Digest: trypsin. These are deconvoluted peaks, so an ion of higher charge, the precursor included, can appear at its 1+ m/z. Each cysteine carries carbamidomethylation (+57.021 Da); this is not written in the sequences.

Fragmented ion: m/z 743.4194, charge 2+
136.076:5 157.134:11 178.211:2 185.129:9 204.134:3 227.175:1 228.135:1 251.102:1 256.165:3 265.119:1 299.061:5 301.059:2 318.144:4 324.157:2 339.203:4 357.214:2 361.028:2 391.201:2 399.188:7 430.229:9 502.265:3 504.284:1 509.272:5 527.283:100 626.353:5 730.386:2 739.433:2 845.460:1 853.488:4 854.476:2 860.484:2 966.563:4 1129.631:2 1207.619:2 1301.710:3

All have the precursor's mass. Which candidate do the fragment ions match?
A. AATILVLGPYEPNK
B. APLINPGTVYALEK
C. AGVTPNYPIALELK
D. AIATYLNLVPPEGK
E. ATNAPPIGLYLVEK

AIATYLNLVPPEGK, listed as D. b and y ions matched to peaks: 2 for A, 0 for B, 1 for C, 13 for D and 0 for E.

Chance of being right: 0.99
Annotation: Imm-Y 136.076 | a2+ 157.134 | b2+ 185.129 | y2+ 204.134 | internal LN 228.135 | b3+ 256.165 | internal TY 265.119 | internal PPE 324.157 | b4-H2O+ 339.203 | b4+ 357.214 | internal YLN 391.201 | y4+ 430.229 | b5-H2O+ 502.265 | internal YLNL 504.284 | y5-H2O+ 509.272 | y5+ 527.283 | y6+ 626.353 | b7-NH3+ 730.386 | y7+ 739.433 | y8+ 853.488 | b8+ 860.484 | y9+ 966.563 | y10+ 1129.631 | y12+ 1301.710